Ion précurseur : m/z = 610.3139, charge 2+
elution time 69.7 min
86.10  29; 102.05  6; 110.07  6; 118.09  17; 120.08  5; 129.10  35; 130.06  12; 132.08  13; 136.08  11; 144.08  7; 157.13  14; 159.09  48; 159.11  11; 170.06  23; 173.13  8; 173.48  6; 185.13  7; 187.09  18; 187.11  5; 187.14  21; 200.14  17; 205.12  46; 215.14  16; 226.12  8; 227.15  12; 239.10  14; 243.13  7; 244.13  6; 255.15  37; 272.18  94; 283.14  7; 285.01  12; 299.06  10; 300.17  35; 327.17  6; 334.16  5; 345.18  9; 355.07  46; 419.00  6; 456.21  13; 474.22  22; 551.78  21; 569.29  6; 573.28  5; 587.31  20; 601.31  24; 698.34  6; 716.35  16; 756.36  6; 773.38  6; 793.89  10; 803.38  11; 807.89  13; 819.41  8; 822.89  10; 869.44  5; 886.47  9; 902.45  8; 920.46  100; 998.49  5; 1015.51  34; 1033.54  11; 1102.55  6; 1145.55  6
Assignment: WITDKELESV [high, 99%]
Modifications: none | Formula: C55H86N12O19 | Share of listed intensity explained: 57% | Bond coverage: 7 of 9 | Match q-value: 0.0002 | Protein: Phosphatidylinositol-3,5-bisphosphate 3-phosphatase MTMR3 (MTMR3, Q13615) | Location: 200-209 | Measured neutral mass: 1218.613 Da | Order not fixed by the main ion series: D4-E6
Labelled peaks: 118.09 (y1), 205.12 (y2), 334.16 (y3), 819.41 (y7), 920.46 (y8), 1033.54 (y9), 300.17 (b2), 773.38 (b6), 886.47 (b7), 1015.51 (b8), 1102.55 (b9), 551.78 (b9++), 187.11 (y2-H2O), 902.45 (y8-H2O), 756.36 (b6-NH3), 869.44 (b7-NH3), 998.49 (b8-NH3), 272.18 (a2), 601.31 (p-H2O++), 187.14 (int(IT-CO)), 215.14 (int(IT)), 243.13 (int(EL)), 244.13 (int(DK)), 327.17 (int(TDK-H2O)), 345.18 (int(TDK)), 474.22 (int(TDKE)), 86.10 (imm. L/I), 102.05 (imm. E), 159.09 (imm. W)

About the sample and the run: Biological source: Homo sapiens. Sample details: run type: fraction series; strain: SK-N-MC expressing HLA-A*02:01; material: cells; health: Ewing sarcoma; treatment: interferon gamma; dose: 100 IU/mL; time: 24 h; extract: HLA class I peptides (bb7.2 immunoprecipitation); fraction: 3. The experiment did not involve protease digestion of the sample. Instrument = Orbitrap Fusion; fragmentation = HCD.